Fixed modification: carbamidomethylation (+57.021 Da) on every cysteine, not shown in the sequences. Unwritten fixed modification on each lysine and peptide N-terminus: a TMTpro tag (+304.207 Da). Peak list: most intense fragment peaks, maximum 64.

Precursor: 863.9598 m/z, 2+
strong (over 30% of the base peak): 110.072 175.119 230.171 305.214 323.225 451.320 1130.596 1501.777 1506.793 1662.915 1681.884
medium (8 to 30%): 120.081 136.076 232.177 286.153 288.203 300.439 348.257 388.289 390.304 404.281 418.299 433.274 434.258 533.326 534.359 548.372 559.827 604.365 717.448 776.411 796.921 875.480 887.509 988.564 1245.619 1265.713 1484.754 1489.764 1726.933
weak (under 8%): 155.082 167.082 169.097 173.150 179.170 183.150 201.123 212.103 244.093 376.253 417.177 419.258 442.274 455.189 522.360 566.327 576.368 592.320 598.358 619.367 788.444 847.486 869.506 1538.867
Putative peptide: IDNEVLM(ox)AAFQR
Confidence: 99%
Lower-ranked matches: none close
Modified residues: oxidation on M7; Elemental formula: C69[13C]7H124N18[15N]2O23S; Monoisotopic mass: 1725.9044 Da; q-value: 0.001; Protein: Protein mono-ADP-ribosyltransferase PARP9 (PARP9, Q8IXQ6); Protein's organism: Homo sapiens
Peaks accounted for:
305.214 intact tag
175.119 y1
1130.596 y10-CH4SO
418.299 b1
120.081 immonium F
776.411 b4
533.326 b2
875.480 b5
1245.619 y11-CH4SO
390.304 a1
887.509 y8-CH4SO
286.153 y2-NH3
988.564 b6
592.320 y5
788.444 y7-CH4SO
847.486 a5

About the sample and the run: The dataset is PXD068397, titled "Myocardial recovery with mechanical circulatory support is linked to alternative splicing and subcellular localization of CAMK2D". Origin (species): Homo sapiens. The proteins underwent trypsin digestion. Measurements were performed with Q Exactive HF-X as the instrument. Fragment m/z values are singly charged equivalents where a charge could be assigned, and as recorded otherwise.